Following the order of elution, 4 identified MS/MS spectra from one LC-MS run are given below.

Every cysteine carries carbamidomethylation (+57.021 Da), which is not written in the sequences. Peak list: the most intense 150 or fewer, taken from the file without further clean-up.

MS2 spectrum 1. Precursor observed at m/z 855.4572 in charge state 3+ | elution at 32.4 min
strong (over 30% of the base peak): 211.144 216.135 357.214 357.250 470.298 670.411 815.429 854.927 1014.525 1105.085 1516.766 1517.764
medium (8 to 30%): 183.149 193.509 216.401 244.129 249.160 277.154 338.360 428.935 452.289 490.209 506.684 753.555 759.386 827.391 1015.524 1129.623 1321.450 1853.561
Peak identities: 357.250 y3, 815.429 y8, 1014.525 y10, 1516.766 y14, 357.214 b3, 470.298 b4, 670.411 b6, 452.289 b4-18, 183.149 internal PI-28, 211.144 internal PI, 216.135 internal SK, 244.129 internal DK, 249.160 internal LY-28, 277.154 internal LY, 1015.524 y10 isotope, 1517.764 y14 isotope
Best candidate: LDKISLYSKPEYLAQGDNATPIK (probable)
Modified residues: none
Protein's organism: Flavobacterium johnsoniae

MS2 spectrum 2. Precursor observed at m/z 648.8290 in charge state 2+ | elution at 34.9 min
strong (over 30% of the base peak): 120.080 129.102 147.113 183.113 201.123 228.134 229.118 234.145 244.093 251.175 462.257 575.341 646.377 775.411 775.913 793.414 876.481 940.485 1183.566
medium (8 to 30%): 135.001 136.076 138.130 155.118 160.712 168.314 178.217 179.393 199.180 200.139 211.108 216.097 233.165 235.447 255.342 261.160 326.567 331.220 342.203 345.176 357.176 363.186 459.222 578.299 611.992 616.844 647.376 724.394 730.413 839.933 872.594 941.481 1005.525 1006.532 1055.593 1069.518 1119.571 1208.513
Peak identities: 147.113 y1, 234.145 y2, 363.186 y3, 462.257 y4, 575.341 y5, 646.377 y6, 793.414 y7, 940.485 y8, 1069.518 y9, 1183.566 y10, 228.134 b2, 357.176 b3, 129.102 y1-18, 345.176 y3-18, 876.481 y8-64, 1005.525 y9-64, 1119.571 y10-64, 211.108 b2-17, 200.139 a2, 201.123 internal VE-28, 216.097 internal NE-28, 229.118 internal VE, 244.093 internal NE, 342.203 internal LVE, 120.080 immonium F, 647.376 y6 isotope, 941.481 y8 isotope, 1006.532 y9-64 isotope
Best candidate: INEFM(ox)ALVESK (confident)
Modified residues: oxidation on M5
Protein's organism: Flavobacterium johnsoniae

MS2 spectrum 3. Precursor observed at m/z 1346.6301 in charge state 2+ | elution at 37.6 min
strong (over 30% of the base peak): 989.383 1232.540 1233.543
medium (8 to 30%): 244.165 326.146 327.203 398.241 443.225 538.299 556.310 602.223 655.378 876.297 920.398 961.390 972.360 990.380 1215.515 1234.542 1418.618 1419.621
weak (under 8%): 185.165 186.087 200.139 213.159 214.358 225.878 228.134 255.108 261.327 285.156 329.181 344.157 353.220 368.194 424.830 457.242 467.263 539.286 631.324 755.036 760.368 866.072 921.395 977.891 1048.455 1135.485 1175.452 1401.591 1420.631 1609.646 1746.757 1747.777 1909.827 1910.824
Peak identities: 244.165 y2, 631.324 y5, 760.368 y6, 920.398 y7, 1048.455 y8, 1135.485 y9, 1232.540 y10, 1418.618 y11, 1746.757 y14, 1909.827 y15, 213.159 b2, 327.203 b3, 398.241 b4, 556.310 b6, 655.378 b7, 1215.515 y10-17, 1401.591 y11-17, 467.263 b5-18, 538.299 b6-18, 539.286 b6-17, 185.165 a2, 186.087 internal NA, 200.139 internal VQ-28, 228.134 internal VQ, 285.156 internal VNA, 329.181 internal ASAV, 344.157 internal NASA, 602.223 internal PSQCE, 921.395 y7 isotope, 1233.543 y10 isotope, 1234.542 y10 2nd isotope, 1419.621 y11 isotope, 1420.631 y11 2nd isotope, 1910.824 y15 isotope
Best candidate: IVNASAVQYNDVWPSQCECNLPK (confident)
Modified residues: only the fixed ones
Protein's organism: Flavobacterium johnsoniae

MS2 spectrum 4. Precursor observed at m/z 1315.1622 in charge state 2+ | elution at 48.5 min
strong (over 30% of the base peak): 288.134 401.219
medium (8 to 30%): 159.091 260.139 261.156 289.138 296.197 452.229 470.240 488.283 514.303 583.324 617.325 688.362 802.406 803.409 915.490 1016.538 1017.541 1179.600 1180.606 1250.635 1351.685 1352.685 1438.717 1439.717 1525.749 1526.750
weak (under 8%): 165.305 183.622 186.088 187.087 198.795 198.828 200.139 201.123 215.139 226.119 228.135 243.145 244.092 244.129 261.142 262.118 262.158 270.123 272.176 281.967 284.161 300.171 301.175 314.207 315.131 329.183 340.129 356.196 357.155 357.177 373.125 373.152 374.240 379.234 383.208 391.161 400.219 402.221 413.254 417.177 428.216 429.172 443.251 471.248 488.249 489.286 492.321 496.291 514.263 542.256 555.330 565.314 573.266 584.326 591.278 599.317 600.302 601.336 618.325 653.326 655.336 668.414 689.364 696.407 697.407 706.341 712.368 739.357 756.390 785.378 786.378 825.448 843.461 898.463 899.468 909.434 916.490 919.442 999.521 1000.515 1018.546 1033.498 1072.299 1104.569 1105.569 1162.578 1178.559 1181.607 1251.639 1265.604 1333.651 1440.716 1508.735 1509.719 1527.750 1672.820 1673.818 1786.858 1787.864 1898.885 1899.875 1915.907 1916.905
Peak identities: 261.156 y2, 374.240 y3, 488.283 y4, 617.325 y5, 688.362 y6, 802.406 y7, 915.490 y8, 1016.538 y9, 1179.600 y10, 1250.635 y11, 1351.685 y12, 1438.717 y13, 1525.749 y14, 1672.820 y15, 1786.858 y16, 1915.907 y17, 288.134 b2, 401.219 b3, 514.303 b4, 601.336 b5, 843.461 b7, 1104.569 b9, 243.145 y2-18, 244.129 y2-17, 599.317 y5-18, 600.302 y5-17, 785.378 y7-17, 898.463 y8-17, 1162.578 y10-17, 1508.735 y14-17, 1898.885 y17-17, 270.123 b2-18, 383.208 b3-18, 496.291 b4-18, 583.324 b5-18, 696.407 b6-18, 825.448 b7-18, 260.139 a2, 186.088 internal NA, 200.139 internal LN-28, 201.123 internal LS, 215.139 internal TL, 228.135 internal LN, 244.092 internal EN, 262.118 internal NF, 272.176 internal WI-28, 296.197 internal ILS-18, 300.171 internal WI, 314.207 internal ILS, 315.131 internal NAE, 329.183 internal TLN, 357.177 internal IEN, 373.152 internal ENF-18, 391.161 internal ENF, 400.219 internal TLNA, 413.254 internal WIL, 428.216 internal LNAE, 429.172 internal NAEN, 443.251 internal LSIE, 159.091 immonium W, 261.142 a2 isotope, 262.158 y2 isotope, 289.138 b2 isotope, 301.175 internal WI isotope, 402.221 b3 isotope, 489.286 y4 isotope, 584.326 b5-18 isotope, 618.325 y5 isotope, 689.364 y6 isotope, 697.407 b6-18 isotope, 786.378 y7-17 isotope, 803.409 y7 isotope, 899.468 y8-17 isotope, 916.490 y8 isotope, 1017.541 y9 isotope, 1018.546 y9 2nd isotope, 1105.569 b9 isotope, 1180.606 y10 isotope, 1181.607 y10 2nd isotope, 1251.639 y11 isotope, 1352.685 y12 isotope, 1439.717 y13 isotope, 1440.716 y13 2nd isotope, 1526.750 y14 isotope, 1527.750 y14 2nd isotope, 1673.818 y15 isotope, 1787.864 y16 isotope, 1899.875 y17-17 isotope, 1916.905 y17 isotope
Best candidate: TWILSIENFSSTAYTLNAENINK (confident)
Modified residues: none
Protein's organism: Flavobacterium johnsoniae

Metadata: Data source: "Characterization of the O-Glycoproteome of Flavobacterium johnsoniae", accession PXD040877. Source species: Flavobacterium johnsoniae UW101. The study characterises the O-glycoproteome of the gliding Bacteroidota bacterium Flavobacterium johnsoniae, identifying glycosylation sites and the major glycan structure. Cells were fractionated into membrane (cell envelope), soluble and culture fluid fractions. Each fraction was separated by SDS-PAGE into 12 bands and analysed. Proteolysis was carried out with trypsin. The mass spectrometer was Orbitrap Fusion Lumos.